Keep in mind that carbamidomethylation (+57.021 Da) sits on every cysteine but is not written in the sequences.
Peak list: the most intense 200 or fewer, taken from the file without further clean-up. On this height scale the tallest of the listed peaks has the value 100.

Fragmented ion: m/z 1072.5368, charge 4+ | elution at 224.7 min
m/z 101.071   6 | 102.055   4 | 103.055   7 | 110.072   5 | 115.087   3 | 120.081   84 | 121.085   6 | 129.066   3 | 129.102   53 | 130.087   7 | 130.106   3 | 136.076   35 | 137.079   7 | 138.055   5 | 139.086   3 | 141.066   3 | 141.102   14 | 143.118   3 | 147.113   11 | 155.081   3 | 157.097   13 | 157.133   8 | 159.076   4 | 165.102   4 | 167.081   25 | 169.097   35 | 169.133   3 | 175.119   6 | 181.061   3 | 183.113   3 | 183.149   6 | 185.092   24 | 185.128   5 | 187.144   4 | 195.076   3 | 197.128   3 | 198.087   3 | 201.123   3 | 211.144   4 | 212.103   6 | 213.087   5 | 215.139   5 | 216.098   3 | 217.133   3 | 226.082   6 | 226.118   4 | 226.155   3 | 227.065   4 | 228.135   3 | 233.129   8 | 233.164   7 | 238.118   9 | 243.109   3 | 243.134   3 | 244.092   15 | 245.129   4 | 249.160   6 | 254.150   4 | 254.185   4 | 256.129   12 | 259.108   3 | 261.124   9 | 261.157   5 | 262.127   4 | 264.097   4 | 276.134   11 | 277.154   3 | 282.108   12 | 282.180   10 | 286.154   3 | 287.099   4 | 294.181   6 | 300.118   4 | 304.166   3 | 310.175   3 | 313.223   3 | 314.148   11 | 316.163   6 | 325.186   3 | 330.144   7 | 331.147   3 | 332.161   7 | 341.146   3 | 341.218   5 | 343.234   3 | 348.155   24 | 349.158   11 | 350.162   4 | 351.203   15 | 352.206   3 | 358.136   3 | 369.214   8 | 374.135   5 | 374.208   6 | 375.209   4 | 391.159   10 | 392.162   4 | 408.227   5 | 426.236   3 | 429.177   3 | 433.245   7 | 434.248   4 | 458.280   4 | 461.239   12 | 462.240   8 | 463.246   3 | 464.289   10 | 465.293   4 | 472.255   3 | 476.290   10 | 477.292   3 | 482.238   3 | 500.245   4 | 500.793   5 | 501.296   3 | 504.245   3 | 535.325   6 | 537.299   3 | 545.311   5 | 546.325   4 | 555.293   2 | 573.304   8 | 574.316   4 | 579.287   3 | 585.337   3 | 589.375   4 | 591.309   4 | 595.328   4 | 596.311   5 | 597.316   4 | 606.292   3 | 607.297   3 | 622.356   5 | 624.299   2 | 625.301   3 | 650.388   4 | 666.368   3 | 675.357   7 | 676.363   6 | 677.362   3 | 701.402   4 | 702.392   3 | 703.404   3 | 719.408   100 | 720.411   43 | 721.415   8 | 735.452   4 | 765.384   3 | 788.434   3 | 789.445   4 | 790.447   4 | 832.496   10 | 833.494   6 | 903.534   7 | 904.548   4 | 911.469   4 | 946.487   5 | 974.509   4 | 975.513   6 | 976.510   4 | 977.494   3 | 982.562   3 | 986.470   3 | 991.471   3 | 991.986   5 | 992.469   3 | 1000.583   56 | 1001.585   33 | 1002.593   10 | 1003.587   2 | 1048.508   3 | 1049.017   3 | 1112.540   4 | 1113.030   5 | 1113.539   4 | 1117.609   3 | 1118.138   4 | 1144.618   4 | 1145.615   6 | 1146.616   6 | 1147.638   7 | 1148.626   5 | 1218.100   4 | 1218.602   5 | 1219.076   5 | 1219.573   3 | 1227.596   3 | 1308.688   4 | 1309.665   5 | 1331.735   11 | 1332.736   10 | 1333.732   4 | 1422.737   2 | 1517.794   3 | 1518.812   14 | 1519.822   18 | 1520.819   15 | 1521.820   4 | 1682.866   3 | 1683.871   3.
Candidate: AIKYLNQDYEALRNECLEAGTLFQDPSFPAIPSALGFK
P(correct): 0.99
Modified residues: only the fixed ones | Formula: C195H296N48O59S | Theoretical neutral mass: 4286.1358 Da | Error: -4.1 ppm | Bond coverage: 22 of 37 | Protein match: Calpain-2 catalytic subunit (CAPN2, P17655) | Location: 24-61 | Species: Homo sapiens | Order not shown by the fragments: A1-I2, N6-D8, E10-L12, R13-E15, L17-E18, A19-D25, P26-S27
Fragment ions:
- immonium Q, 101.071
- immonium E, 102.055
- immonium F, 120.081
- immonium F 13C, 121.085
- internal AG, 129.066
- y1-H2O, 129.102
- y1-NH3, 130.087
- y1-H2O 13C, 130.106
- immonium Y, 136.076
- immonium Y 13C, 137.079
- internal GT-H2O, 141.066
- internal PA-CO, 141.102
- y1, 147.113
- internal PS-CO, 157.097
- a2, 157.133
- internal GT, 159.076
- internal PS-H2O, 167.081
- internal PA, 169.097
- internal IP-CO, 183.149
- internal PS, 185.092
- b2, 185.128
- internal TL-CO, 187.144
- internal TL-H2O, 197.128
- internal IP, 211.144
- internal DP, 213.087
- internal TL, 215.139
- internal QD-CO, 216.098
- internal FP-CO, 217.133
- internal LN, 228.135
- internal LF-CO, 233.164
- internal PSA-H2O, 238.118
- internal NQ, 243.109
- internal LE, 243.134
- internal QD, 244.092
- internal FP, 245.129
- internal PSA, 256.129
- internal LF, 261.157
- internal FQ, 276.134
- y2-NH3, 277.154
- internal DPS-H2O, 282.108
- internal PAI, 282.180
- y2, 294.181
- internal DPS, 300.118
- b3, 313.223
- internal PSF-H2O, 314.148
- internal FPA, 316.163
- internal PSF, 332.161
- internal QDP, 341.146
- y3, 351.203
- y3 13C, 352.206
- internal NQD, 358.136
- internal AIPS, 369.214
- internal FQD, 391.159
- internal FQD 13C, 392.162
- internal PSALG, 426.236
- b4-H2O, 458.280
- y4, 464.289
- y4 13C, 465.293
- b4, 476.290
- b4 13C, 477.292
- y10²⁺, 500.793
- y10²⁺ 13C, 501.296
- internal LFQD, 504.245
- y5, 535.325
- internal PAIPSA, 537.299
- b9²⁺, 555.293
- internal PSALGF, 573.304
- b5, 589.375
- y6, 622.356
- y13²⁺, 666.368
- y7-H2O, 701.402
- y7-NH3, 702.392
- y7, 719.408
- y7 13C, 720.411
- y7 13C2, 721.415
- y8, 832.496
- y8 13C, 833.494
- y9, 903.534
- b15²⁺, 911.469
- b8, 946.487
- y10-H2O, 982.562
- b16²⁺, 991.471
- y10, 1000.583
- y10 13C, 1001.585
- y10 13C2, 1002.593
- b18²⁺, 1112.540
- y22-H2O²⁺, 1144.618
- y11, 1147.638
- b21-H2O²⁺, 1218.100
- b21-H2O²⁺ 13C, 1218.602
- y13, 1331.735
- y13 13C, 1332.736
- y13 13C2, 1333.732
- b12, 1422.737

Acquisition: The biological material was derived from Homo sapiens. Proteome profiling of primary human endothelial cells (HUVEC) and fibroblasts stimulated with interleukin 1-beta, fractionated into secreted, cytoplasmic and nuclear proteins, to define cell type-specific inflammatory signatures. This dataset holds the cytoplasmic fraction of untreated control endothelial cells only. Sample conditions: strain: HUVEC (primary human umbilical vein endothelial cells); material: endothelial cells; extract: cytoplasmic protein fraction; treatment: untreated control; method: Q Exactive, data-dependent acquisition, label-free. Peptides were produced with trypsin as the protease. Note that fragmentation was by HCD.